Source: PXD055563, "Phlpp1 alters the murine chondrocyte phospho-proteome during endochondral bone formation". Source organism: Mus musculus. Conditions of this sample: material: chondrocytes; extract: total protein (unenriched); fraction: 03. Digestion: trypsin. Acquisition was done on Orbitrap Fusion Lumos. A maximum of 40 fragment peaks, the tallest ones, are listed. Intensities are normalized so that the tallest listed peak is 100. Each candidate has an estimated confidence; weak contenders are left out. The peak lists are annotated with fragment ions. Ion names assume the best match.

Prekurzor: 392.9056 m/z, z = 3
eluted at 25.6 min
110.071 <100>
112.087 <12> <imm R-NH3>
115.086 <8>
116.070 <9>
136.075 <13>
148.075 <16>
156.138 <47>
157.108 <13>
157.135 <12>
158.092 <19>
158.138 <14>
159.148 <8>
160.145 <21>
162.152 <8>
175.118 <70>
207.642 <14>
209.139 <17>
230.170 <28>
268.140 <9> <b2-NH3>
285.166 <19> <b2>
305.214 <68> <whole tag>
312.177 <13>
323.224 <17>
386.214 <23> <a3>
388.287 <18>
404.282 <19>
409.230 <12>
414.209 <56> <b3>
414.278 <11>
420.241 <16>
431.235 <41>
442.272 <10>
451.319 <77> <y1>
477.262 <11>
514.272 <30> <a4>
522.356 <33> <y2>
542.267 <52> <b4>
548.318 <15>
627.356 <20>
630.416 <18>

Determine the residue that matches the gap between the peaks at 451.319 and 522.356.
Peak-to-peak difference 71.037; matches alanine (A), residue mass 71.037.

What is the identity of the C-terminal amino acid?
It is lysine (K).

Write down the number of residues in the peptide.
Number of residues: 7.

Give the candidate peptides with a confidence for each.
RQEQIAK[TMTpro] [very strong]

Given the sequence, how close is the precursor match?
The calculated m/z comes out at 392.9055, for an error of +0.2 ppm.

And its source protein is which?
Small ribosomal subunit protein eS6 (Rps6, P62754), residues 224 to 230.

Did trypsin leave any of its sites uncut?
The chain stayed uncut after R1, which makes 1.

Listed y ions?
y1 and y2.